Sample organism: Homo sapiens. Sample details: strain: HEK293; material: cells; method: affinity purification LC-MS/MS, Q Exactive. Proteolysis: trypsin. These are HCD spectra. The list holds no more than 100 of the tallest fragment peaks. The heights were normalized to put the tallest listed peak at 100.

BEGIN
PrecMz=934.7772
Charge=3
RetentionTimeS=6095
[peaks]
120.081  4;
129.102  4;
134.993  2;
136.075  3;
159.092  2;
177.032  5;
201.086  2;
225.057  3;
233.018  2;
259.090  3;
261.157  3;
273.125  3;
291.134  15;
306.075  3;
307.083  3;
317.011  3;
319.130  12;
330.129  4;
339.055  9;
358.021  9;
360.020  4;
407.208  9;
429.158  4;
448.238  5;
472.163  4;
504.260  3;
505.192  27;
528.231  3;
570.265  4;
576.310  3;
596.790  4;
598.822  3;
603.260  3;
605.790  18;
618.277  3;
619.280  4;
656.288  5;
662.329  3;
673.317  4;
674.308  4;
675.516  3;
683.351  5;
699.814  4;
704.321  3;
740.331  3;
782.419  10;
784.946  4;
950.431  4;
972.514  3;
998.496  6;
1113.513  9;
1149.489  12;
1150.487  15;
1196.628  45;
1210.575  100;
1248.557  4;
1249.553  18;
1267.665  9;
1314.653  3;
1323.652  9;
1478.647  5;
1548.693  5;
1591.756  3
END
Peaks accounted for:
immonium F	120.08
immonium Y	136.08
EA internal	201.09
EE internal	259.09
EEA internal	330.13
y3	407.21
PDTD internal	429.16
PDTDV internal	528.23
y4	570.27
y10-H2O^2	596.79
y10^2	605.79
b6-NH3	656.29
y11^2	662.33
b6	673.32
y5	683.35
b12^2	704.32
y6	782.42
y8	998.50
y9	1113.51
y10	1210.58
y21-NH3^2	1249.55
y11	1323.65
b13	1478.65
b14	1591.76
Call: GTKQEEFESIEEALPDTDVLYMTR picked at isotope +1
Estimated confidence: 0.90
Next best: -
Calculated monoisotopic mass: 2800.3113 Da | Bonds covered: 10 of 23 | Precursor neutral mass: 2801.310 Da (M+1 peak)